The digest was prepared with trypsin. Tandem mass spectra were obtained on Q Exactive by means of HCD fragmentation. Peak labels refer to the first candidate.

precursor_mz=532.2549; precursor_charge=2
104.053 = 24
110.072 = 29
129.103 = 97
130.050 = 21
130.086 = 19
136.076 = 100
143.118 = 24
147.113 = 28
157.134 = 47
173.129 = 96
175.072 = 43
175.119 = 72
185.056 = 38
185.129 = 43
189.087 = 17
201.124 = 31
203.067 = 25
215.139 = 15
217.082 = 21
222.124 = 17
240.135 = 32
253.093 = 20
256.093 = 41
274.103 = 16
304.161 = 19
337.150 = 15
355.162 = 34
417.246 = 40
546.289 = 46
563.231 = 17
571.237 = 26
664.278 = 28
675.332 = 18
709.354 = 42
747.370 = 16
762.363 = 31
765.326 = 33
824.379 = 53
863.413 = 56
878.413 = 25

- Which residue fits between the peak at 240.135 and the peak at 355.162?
  The interval measures 115.027 and matches aspartate (D), residue mass 115.027.

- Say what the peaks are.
  175.119 = y1 +R, 304.161 = y2 +E, 417.246 = y3 +L, 546.289 = y4 +E, 709.354 = y5 +Y, 824.379 = y6 +D, 240.135 = b2 +[Gln->pyro-Glu]-QK, 355.162 = b3 +D, 222.124 = b2-H2O, 337.150 = b3-H2O, 136.076 = imm(Y)

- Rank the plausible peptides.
  [Gln->pyro-Glu]-QKDYELER (confidence 99%)